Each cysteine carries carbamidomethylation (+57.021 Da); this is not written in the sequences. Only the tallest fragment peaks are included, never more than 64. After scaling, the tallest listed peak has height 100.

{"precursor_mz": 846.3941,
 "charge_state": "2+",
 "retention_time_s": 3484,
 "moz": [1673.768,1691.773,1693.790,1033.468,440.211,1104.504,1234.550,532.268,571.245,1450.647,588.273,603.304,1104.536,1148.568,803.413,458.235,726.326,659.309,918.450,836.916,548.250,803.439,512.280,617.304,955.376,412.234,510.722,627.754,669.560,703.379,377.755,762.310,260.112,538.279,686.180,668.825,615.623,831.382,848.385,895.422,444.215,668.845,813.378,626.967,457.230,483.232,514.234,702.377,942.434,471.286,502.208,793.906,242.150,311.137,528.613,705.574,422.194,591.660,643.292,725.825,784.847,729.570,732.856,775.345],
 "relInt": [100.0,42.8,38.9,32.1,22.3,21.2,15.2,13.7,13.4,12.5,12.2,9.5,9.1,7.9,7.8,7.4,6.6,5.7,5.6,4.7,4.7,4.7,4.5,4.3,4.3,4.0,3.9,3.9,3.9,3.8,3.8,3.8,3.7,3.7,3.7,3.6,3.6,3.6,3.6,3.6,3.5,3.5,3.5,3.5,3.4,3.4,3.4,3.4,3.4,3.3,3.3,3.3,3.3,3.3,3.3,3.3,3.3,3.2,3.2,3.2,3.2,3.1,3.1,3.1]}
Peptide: QISQMADDTVAELDR (prob. 0.99)
Mods: none
Calculated mass: 1690.7832 Da
Error: -5.7 ppm
Organism: Bos taurus
Order not fixed by the main ion series: Q1-I2, S3-Q4, E12-R15
Peak identities:
ion	m/z
y(4)	532.268
y(5)	603.304
y(6)	702.377
y(7)	803.413
y(8)	918.450
y(9)	1033.468
y(10)	1104.504
y(13)	1450.647
y(13)²⁺	725.825
b(2)	242.150
b(4)	457.230
b(5)	588.273
b(6)	659.309
b(4)-NH3	440.211
b(5)-NH3	571.245
precursor	1691.773

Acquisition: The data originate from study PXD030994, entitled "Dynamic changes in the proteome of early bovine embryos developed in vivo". Organism: Bos taurus. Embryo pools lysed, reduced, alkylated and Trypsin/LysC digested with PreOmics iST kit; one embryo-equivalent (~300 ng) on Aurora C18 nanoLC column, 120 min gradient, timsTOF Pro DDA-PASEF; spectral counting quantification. Recorded for this sample: strain: Holstein (donor dams); material: pooled embryos; setting: developed in vivo; time: blastocyst. The sample was digested using trypsin. The instrument used was timsTOF Pro.